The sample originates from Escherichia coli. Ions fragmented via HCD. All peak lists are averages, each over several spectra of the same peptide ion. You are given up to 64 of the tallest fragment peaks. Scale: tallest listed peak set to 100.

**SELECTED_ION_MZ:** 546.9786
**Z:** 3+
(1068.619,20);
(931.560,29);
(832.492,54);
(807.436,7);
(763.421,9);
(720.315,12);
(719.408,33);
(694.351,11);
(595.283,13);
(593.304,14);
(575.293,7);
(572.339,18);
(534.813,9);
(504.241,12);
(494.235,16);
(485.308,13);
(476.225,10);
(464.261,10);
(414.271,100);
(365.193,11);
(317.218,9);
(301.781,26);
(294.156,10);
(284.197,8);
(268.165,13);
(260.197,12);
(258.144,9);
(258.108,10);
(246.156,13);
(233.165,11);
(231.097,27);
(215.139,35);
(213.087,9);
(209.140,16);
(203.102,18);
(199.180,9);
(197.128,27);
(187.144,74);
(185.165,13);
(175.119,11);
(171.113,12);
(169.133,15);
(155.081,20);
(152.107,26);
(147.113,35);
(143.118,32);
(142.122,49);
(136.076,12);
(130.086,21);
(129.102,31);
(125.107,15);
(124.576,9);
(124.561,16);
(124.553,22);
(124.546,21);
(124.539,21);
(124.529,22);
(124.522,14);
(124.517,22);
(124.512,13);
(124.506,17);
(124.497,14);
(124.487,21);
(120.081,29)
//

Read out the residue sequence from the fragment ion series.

The precursor is at m/z 546.9786, its charge is 3+, and its neutral mass is 1637.914 Da.

y series | from C-terminus | start H2O + H+ (19.018):
y1 147.113: +128.095 = K
y2 260.197: +113.084 = L/I
y3 317.218: +57.021 = G
y4 414.271: +97.053 = P
y5 485.308: +71.037 = A
y6 572.339: +87.031 = S
y7 719.408: +147.069 = F
y8 832.492: +113.084 = L/I
y9 931.560: +99.068 = V
y10 1068.619: +137.059 = H
Between the last y ion and the whole peptide (MH+): 570.30 = an unassigned stretch

b series, read from the N-terminus, starting from a proton (1.007):
b2 215.139: +214.132 = perhaps L/I + T (order unknown)
b 807.436: +592.297 = an unassigned stretch

Between the cleavages of b 215.139 and y 1068.619, by the precursor mass: 356.17 = an unassigned stretch

That gives [214.132][356.17]HVLFSAPGLK; these steps do not settle the rest. L stands for leucine or isoleucine, which have the same mass.

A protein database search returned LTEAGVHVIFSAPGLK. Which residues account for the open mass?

LT accounts for the 214.132 gap (calc. 214.132).
EAGV accounts for the 356.17 gap (calc. 356.170).
The whole peptide comes to 1637.914 Da, against 1637.914 measured.

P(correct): 99%
Peaks accounted for:
ion	m/z
y4	414.271
a2	187.144
y8	832.492
b2	215.139
y1	147.113
y7	719.408
internal GL-CO	143.118
y1-H2O	129.102
y9	931.560
immonium F	120.081
internal TE	231.097
b2-H2O	197.128
y1-NH3	130.086
internal PG	155.081
y10	1068.619
y6	572.339
internal TE-CO	203.102
internal PGL	268.165
y5	485.308
internal GL	171.113
y2	260.197
internal AGVH	365.193
internal GVH	294.156
internal EAG	258.108
y15++	763.421
y3	317.218
internal TE-H2O	213.087
y10++	534.813
b8	807.436